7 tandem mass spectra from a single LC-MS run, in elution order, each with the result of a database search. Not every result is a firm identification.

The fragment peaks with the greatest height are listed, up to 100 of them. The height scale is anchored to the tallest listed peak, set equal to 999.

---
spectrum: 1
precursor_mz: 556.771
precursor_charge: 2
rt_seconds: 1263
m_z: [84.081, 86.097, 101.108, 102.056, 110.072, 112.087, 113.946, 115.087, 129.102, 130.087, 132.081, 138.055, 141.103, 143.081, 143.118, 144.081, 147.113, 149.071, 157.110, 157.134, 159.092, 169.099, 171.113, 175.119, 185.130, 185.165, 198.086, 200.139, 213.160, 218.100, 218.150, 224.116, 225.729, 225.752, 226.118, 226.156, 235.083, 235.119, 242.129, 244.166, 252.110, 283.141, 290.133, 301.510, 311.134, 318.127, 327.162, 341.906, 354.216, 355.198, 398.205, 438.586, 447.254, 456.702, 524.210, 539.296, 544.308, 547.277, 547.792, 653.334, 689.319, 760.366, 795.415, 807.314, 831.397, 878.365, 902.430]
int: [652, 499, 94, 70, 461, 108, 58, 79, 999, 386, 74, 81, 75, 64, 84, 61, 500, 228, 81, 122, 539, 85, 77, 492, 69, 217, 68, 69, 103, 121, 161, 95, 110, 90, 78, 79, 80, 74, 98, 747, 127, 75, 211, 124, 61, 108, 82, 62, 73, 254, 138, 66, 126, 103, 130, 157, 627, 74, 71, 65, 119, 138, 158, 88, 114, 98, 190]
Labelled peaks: 84.081 imm K-NH3 | 101.108 imm K | 110.072 imm H | 129.102 y1-H2O | 130.087 y1-NH3 | 147.113 y1 | 159.092 imm W | 200.139 y2-H2O | 218.150 y2 | 290.133 a2 | 318.127 b2 | 398.205 y8++ | 447.254 y5 | 544.308 y6 | 795.415 y8 | 878.365 b8-NH3
Top hit: WMNHPSAAAK
Confidence in the match: more likely than not, 75%
Also possible: anything else (less likely, 25%)

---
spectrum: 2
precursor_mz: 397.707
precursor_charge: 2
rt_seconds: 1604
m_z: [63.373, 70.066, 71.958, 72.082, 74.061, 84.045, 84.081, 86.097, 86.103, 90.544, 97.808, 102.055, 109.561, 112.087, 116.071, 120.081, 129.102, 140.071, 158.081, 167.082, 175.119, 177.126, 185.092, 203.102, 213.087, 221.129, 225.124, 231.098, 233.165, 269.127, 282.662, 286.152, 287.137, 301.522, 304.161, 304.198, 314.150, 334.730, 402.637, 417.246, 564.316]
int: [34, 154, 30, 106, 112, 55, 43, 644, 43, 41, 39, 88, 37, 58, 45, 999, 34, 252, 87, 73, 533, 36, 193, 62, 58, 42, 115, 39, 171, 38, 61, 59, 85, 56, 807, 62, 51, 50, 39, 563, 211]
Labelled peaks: none
Top hit: unknown

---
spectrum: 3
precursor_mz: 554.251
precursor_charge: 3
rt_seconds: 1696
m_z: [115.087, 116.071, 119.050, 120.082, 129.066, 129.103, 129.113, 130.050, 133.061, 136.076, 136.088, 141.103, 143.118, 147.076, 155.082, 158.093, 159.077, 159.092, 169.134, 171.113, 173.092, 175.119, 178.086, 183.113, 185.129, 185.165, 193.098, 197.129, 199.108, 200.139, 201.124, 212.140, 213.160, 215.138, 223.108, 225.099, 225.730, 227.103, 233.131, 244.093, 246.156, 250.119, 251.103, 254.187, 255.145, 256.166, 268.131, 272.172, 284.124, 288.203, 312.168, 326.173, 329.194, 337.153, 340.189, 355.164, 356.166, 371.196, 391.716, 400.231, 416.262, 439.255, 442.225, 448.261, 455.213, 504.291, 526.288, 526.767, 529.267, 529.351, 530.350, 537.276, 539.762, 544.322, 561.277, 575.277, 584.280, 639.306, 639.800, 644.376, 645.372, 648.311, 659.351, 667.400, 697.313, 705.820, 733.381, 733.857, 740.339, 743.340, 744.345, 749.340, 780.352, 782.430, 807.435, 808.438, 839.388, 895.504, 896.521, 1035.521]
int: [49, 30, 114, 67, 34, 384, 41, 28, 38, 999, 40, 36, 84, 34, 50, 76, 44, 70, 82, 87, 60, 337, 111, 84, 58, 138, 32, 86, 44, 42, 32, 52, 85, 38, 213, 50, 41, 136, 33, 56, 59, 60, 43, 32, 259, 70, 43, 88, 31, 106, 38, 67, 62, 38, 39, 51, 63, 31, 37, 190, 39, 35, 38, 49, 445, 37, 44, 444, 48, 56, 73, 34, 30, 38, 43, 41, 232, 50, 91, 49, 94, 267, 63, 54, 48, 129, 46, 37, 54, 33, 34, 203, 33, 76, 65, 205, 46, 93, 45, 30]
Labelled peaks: none
Top hit: unidentified

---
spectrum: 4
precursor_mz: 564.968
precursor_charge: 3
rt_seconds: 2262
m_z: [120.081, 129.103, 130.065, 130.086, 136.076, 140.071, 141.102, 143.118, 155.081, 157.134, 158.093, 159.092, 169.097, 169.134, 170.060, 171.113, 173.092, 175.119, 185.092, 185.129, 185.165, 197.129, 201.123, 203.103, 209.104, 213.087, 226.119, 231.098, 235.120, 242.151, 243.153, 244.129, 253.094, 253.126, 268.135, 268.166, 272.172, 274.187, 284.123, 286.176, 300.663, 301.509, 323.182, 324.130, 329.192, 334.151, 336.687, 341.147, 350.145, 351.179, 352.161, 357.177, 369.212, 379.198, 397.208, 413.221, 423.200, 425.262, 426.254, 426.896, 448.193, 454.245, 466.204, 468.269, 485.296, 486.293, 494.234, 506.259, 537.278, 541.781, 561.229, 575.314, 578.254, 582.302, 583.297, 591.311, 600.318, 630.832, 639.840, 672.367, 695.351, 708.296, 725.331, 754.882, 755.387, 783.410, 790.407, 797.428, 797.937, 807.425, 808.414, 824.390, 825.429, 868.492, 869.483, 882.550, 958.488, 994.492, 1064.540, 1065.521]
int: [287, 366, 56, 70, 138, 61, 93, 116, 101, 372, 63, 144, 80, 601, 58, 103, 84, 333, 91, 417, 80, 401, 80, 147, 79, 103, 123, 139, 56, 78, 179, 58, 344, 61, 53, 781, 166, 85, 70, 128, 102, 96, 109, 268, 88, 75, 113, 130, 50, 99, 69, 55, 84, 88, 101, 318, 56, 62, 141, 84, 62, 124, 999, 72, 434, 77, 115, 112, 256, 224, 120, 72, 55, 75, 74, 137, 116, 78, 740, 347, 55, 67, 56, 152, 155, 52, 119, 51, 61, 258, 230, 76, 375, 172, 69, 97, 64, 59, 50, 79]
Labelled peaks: none
Top hit: unknown

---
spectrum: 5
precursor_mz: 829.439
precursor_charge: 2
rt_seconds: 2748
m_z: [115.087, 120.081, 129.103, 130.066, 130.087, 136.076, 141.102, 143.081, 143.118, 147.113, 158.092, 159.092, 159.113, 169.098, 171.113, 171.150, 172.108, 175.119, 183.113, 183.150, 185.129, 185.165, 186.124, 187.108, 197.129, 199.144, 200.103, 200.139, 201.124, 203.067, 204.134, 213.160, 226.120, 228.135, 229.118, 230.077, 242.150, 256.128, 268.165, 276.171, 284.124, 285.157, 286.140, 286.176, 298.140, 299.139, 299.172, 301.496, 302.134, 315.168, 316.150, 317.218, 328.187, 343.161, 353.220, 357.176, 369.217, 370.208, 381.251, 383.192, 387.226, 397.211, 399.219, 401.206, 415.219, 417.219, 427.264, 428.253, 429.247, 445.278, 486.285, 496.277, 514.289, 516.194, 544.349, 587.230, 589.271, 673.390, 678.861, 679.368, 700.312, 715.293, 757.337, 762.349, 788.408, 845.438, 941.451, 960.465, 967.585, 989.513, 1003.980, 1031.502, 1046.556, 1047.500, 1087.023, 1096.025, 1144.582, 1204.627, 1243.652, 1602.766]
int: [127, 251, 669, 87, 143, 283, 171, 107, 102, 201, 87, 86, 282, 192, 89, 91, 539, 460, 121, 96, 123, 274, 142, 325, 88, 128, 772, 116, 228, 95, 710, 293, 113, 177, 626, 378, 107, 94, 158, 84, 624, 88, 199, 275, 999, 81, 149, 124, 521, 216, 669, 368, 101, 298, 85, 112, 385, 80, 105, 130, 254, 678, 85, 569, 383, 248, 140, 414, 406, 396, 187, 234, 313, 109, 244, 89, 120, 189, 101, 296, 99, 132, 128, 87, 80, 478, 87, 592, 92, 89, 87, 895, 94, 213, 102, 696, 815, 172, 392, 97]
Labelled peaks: none
Top hit: not identified

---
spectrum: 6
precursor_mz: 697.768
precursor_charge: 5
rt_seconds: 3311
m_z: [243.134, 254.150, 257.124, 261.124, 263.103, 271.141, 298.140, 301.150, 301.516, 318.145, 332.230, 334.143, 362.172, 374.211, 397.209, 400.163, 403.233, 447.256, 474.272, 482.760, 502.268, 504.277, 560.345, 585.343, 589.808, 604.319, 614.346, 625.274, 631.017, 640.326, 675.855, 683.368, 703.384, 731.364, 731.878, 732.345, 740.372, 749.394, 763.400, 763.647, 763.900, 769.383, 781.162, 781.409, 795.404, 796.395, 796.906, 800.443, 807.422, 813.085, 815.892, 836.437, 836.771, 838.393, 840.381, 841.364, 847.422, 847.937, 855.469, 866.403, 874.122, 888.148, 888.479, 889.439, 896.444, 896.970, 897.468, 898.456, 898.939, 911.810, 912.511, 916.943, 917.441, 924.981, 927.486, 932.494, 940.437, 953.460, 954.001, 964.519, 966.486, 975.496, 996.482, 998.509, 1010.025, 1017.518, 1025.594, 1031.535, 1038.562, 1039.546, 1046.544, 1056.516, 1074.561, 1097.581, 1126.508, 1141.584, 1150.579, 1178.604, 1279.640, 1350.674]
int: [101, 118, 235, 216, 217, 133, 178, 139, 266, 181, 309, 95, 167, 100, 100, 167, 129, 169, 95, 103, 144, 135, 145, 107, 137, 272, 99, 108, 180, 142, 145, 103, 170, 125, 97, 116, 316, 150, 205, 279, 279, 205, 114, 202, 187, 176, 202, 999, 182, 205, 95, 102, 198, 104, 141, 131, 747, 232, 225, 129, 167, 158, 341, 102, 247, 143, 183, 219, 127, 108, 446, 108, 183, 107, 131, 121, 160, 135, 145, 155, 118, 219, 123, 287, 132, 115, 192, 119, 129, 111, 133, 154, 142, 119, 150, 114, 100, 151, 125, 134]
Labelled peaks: none
Top hit: unassigned

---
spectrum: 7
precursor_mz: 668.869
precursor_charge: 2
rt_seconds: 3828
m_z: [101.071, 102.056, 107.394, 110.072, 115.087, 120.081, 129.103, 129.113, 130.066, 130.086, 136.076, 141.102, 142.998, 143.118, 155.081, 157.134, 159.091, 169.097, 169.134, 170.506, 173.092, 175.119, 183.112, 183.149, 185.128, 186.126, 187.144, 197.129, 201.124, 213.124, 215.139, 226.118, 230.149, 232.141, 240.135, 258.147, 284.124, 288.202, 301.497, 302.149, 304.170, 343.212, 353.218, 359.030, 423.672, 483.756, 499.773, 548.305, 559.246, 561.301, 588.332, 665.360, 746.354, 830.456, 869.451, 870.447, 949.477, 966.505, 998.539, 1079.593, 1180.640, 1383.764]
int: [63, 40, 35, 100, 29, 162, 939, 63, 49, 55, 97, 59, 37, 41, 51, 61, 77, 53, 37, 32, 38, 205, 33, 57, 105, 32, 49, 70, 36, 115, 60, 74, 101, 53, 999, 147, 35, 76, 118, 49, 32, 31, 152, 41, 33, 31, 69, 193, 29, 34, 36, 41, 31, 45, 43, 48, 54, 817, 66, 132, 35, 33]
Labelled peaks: none
Top hit: no peptide assigned

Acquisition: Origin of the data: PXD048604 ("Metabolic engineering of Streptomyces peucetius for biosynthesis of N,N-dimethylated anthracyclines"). Species: Streptomyces peucetius subsp. caesius. Digestion enzyme: trypsin. The measurements used Q Exactive HF as the mass spectrometer and HCD for fragmentation.